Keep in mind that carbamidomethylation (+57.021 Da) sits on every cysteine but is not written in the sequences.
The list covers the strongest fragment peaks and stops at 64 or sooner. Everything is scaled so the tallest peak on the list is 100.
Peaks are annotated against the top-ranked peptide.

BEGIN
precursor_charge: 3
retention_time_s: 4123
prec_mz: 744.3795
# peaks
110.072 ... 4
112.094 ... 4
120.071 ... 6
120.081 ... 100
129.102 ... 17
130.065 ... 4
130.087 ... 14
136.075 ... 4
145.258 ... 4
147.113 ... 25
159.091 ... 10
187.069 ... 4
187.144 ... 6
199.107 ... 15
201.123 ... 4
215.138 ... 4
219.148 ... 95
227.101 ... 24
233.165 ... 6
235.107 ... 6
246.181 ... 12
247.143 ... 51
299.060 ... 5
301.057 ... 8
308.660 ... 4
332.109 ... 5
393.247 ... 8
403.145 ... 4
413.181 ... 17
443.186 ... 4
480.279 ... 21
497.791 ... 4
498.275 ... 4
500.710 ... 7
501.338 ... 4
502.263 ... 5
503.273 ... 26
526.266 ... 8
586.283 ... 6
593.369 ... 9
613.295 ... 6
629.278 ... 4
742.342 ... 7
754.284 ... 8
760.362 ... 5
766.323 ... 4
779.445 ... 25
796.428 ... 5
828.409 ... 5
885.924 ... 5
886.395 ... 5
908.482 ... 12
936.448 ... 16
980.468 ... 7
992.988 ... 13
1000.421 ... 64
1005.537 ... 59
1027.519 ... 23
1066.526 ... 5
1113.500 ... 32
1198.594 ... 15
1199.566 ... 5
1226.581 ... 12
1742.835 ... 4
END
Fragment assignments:
- y1, 147.113
- y2, 246.181
- y3, 393.247
- y4, 480.279
- y5, 593.369
- y6, 779.445
- y7, 908.482
- y8, 1005.537
- y8++, 503.273
- y14++, 828.409
- y15++, 885.924
- y16++, 936.448
- y17++, 992.988
- y18++, 1066.526
- b2, 247.143
- b9, 1000.421
- b10, 1113.500
- b11, 1226.581
- y1-H2O, 129.102
- y1-NH3, 130.087
- b7-H2O, 766.323
- a2, 219.148
- a11, 1198.594
- internal IT-CO, 187.144
- internal PE-CO, 199.107
- internal LS, 201.123
- internal IT, 215.138
- internal PE, 227.101
- internal SF, 235.107
- internal PEW, 413.181
- internal IPEW, 526.266
- internal PEWLS, 613.295
- internal PEWLSF, 760.362
- imm. F, 120.081
- imm. W, 159.091
Suggested sequence: VFITDDATDLIPEWLSFVK with a sodium ion in place of a proton (+21.982 Da) (unlocalised)
Match probability: 90%

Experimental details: For digestion, trypsin was used. Instrument and fragmentation method: Q Exactive, HCD.